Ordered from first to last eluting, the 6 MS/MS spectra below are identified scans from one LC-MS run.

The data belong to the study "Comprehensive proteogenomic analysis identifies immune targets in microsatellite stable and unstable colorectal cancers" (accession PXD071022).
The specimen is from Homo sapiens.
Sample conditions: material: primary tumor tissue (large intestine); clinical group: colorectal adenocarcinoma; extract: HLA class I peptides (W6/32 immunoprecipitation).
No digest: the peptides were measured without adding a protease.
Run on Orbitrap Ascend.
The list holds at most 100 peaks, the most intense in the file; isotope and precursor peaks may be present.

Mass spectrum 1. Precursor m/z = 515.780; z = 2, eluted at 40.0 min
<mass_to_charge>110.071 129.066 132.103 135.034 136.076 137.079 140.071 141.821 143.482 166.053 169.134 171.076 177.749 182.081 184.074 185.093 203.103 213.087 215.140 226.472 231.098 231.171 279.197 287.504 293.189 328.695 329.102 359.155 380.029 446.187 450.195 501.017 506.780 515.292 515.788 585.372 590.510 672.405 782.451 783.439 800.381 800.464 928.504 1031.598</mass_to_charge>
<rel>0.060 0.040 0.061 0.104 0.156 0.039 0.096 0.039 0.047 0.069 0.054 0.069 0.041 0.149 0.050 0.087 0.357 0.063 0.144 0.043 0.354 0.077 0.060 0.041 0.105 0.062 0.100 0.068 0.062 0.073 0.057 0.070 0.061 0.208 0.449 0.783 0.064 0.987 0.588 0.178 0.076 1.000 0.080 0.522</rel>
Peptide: TEQSPTRVL, probability 99%
Intensity explained: 62%; Order not fixed by the main ion series: T1-E2, P5-R7
Interpreted peaks:
- 132.10: y1
- 231.17: y2
- 585.37: y5
- 293.19: y5 2+
- 672.41: y6
- 800.46: y7
- 231.10: b2
- 359.16: b3
- 446.19: b4
- 800.38: b7
- 782.45: y7-H2O
- 783.44: y7-NH3
- 213.09: b2-H2O
- 203.10: a2
- 506.78: precursor-H2O 2+
- 185.09: internal-SP

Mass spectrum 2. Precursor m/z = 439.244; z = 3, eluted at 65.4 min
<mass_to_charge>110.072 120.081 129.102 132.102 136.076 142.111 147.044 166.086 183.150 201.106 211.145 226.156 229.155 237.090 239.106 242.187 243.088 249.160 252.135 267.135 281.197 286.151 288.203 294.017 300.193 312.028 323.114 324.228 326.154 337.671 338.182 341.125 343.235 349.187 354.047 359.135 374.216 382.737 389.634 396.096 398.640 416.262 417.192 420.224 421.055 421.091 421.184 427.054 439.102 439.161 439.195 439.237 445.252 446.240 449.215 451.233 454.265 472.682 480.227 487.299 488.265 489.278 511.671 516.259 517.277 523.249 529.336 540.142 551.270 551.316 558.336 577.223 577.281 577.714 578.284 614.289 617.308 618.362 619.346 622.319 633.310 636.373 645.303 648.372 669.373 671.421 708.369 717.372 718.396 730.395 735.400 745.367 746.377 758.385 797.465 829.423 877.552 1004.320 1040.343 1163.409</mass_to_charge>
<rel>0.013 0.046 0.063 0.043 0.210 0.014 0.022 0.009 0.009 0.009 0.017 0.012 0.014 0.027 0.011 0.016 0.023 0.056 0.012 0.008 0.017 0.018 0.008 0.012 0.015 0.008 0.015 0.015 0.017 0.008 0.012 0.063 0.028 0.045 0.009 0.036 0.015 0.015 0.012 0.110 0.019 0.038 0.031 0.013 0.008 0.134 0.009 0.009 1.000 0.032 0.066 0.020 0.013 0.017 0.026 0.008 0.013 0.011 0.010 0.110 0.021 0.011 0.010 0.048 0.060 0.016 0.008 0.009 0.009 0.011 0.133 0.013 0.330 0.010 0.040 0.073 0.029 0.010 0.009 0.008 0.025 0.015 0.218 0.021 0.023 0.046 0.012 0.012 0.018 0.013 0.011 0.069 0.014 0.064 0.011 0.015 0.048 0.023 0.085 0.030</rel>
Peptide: REMVELAAQRL, probability 99%
Intensity explained: 19%; Order not fixed by the main ion series: R1-E2
Interpreted peaks:
- 132.10: y1
- 288.20: y2
- 416.26: y3
- 487.30: y4
- 558.34: y5
- 671.42: y6
- 286.15: b2
- 417.19: b3
- 516.26: b4
- 645.30: b5
- 758.39: b6
- 829.42: b7
- 488.27: a4
- 617.31: a5
- 730.40: a6
Looks chimeric with: MPPPPGPAL/2 at m/z 438.74, with y3 300.19, b3 326.15, y5 454.27, y6 551.32, b6 577.28, y7 648.37, b8 745.37

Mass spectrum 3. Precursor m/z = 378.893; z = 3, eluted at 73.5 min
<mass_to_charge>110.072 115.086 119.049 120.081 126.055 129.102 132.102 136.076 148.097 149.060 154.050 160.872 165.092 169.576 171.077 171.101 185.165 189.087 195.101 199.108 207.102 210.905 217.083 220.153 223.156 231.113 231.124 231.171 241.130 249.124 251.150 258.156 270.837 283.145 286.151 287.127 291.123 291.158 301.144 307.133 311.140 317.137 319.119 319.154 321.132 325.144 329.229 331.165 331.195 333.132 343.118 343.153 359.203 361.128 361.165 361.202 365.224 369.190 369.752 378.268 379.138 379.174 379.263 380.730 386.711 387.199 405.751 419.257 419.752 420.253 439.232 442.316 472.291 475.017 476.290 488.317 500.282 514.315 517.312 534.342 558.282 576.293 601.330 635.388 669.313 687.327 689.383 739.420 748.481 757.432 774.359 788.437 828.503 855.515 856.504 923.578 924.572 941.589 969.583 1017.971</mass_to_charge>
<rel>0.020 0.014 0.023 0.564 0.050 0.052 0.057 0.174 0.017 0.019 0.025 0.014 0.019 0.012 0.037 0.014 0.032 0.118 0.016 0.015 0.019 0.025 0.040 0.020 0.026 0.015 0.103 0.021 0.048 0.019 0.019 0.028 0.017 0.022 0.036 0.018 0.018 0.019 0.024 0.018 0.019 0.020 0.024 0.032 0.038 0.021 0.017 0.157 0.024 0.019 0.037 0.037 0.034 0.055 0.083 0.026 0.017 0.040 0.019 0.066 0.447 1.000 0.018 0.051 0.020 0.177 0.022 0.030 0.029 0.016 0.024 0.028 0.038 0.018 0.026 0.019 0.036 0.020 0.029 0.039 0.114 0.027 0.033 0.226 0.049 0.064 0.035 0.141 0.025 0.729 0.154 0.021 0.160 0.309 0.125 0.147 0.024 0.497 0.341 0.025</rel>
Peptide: RETLTRVLF, probability 99%
Intensity explained: 42%; Order not fixed by the main ion series: R1-E2
Interpreted peaks:
- 534.34: y4
- 635.39: y5
- 286.15: b2
- 387.20: b3
- 500.28: b4
- 601.33: b5
- 757.43: b6
- 856.50: b7
- 969.58: b8
- 517.31: y4-NH3
- 369.19: b3-H2O
- 739.42: b6-H2O
- 419.75: b7-H2O 2+
- 476.29: b8-H2O 2+
- 258.16: a2
- 359.20: a3
- 472.29: a4
- 828.50: a7
- 941.59: a8
- 120.08: imm F
- 420.25: b7-H2O 2+ isotope

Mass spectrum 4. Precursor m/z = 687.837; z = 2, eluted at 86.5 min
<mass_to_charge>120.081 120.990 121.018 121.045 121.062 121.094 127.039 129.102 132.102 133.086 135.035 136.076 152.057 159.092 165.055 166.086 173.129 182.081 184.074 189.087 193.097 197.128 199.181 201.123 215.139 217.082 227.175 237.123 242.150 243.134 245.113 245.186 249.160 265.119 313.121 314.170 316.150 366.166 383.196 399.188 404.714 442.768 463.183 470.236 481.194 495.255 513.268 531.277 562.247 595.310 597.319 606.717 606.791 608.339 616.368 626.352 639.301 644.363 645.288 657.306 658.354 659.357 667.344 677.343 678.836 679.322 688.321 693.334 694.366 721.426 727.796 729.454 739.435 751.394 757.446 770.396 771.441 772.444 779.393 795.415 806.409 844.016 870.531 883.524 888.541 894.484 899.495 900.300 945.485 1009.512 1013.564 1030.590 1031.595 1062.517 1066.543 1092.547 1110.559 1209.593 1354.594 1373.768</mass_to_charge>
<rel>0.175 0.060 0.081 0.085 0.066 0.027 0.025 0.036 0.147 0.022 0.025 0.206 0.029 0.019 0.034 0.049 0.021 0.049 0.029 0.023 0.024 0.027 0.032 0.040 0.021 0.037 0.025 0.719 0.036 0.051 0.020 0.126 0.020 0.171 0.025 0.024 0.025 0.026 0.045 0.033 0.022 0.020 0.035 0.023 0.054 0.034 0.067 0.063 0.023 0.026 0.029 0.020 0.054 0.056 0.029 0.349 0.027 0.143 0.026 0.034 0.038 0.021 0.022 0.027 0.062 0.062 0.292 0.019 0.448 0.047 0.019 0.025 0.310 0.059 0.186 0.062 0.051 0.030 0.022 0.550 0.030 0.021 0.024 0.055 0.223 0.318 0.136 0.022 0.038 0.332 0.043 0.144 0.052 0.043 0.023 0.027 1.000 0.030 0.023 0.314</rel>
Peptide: TYTDVTPRQFF, probability 99%
Intensity explained: 50%; Order not fixed by the main ion series: T1-Y2, R8-Q9
Interpreted peaks:
- 166.09: y1
- 597.32: y4
- 694.37: y5
- 795.42: y6
- 894.48: y7
- 1009.51: y8
- 1110.56: y9
- 265.12: b2
- 366.17: b3
- 481.19: b4
- 1062.52: b9
- 1209.59: b10
- 677.34: y5-NH3
- 1092.55: y9-H2O
- 463.18: b4-H2O
- 562.25: b5-H2O
- 237.12: a2
- 678.84: precursor-H2O 2+
- 679.32: precursor-NH3 2+
- 173.13: internal-VT-CO
- 189.09: internal-TD-CO
- 201.12: internal-VT
- 217.08: internal-TD
- 316.15: internal-TDV
- 120.08: imm F
- 136.08: imm Y

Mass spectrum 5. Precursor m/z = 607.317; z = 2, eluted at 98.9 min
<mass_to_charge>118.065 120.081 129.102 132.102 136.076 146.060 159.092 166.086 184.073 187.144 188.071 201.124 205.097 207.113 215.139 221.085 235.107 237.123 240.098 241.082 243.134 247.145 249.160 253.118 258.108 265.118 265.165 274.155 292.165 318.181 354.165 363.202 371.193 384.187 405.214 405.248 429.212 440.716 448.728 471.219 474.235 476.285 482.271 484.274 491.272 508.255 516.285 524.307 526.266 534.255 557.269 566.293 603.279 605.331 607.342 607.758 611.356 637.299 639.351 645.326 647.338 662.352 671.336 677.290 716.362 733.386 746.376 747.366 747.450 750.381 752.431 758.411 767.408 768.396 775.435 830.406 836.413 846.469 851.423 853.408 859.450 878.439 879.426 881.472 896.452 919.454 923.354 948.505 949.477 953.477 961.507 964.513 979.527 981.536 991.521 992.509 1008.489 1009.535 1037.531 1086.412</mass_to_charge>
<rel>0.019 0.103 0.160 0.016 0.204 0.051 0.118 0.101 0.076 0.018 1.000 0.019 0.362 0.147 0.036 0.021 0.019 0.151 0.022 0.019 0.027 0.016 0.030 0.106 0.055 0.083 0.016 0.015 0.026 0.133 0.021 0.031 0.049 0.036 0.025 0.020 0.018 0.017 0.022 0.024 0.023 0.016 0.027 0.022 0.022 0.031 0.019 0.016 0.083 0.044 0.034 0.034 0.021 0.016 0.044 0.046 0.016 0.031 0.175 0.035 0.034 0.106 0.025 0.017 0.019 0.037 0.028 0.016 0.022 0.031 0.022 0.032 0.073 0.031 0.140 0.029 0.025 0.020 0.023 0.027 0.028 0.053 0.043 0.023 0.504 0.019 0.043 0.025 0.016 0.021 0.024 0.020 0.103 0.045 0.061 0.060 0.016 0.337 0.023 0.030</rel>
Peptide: AYKYIQELW, probability 99%
Intensity explained: 48%; Order not fixed by the main ion series: A1-Y2
Interpreted peaks:
- 205.10: y1
- 318.18: y2
- 851.42: y6
- 979.53: y7
- 235.11: b2
- 363.20: b3
- 526.27: b4
- 639.35: b5
- 767.41: b6
- 896.45: b7
- 448.73: b7 2+
- 1009.54: b8
- 429.21: y3-H2O
- 557.27: y4-H2O
- 671.34: y5-NH3
- 961.51: y7-H2O
- 508.26: b4-H2O
- 750.38: b6-NH3
- 878.44: b7-H2O
- 879.43: b7-NH3
- 991.52: b8-H2O
- 992.51: b8-NH3
- 207.11: a2
- 611.36: a5
- 981.54: a8
- 215.14: internal-EL-CO
- 240.10: internal-QE-H2O
- 243.13: internal-EL
- 258.11: internal-QE
- 292.17: internal-YK
- 371.19: internal-IQE
- 405.21: internal-YIQ
- 405.25: internal-KYI
- 484.27: internal-IQEL
- 534.26: internal-YIQE
- 136.08: imm Y
- 159.09: imm W

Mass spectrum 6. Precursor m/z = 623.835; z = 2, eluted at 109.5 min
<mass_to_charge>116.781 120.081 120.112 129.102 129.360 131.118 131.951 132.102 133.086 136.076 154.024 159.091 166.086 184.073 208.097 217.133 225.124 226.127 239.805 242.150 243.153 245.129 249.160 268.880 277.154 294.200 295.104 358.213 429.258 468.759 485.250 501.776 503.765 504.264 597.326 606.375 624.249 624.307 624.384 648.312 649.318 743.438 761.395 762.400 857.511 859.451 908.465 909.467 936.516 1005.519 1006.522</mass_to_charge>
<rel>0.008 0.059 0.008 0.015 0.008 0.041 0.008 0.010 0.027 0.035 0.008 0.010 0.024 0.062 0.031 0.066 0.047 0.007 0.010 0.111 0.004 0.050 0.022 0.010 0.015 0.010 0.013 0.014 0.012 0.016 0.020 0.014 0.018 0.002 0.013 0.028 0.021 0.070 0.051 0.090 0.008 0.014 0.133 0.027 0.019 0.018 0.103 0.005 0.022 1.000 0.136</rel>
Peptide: LQPFIYYRF, probability 99%
Intensity explained: 77%; Order not fixed by the main ion series: L1-Q2, Y7-R8
Interpreted peaks:
- 166.09: y1
- 485.25: y3
- 648.31: y4
- 761.40: y5
- 908.47: y6
- 1005.52: y7
- 242.15: b2
- 225.12: b2-NH3
- 217.13: internal-PF-CO
- 245.13: internal-PF
- 249.16: internal-IY-CO
- 277.15: internal-IY
- 358.21: internal-PFI
- 120.08: imm F
- 136.08: imm Y
- 226.13: b2-NH3 isotope
- 243.15: b2 isotope
- 649.32: y4 isotope
- 762.40: y5 isotope
- 909.47: y6 isotope
- 1006.52: y7 isotope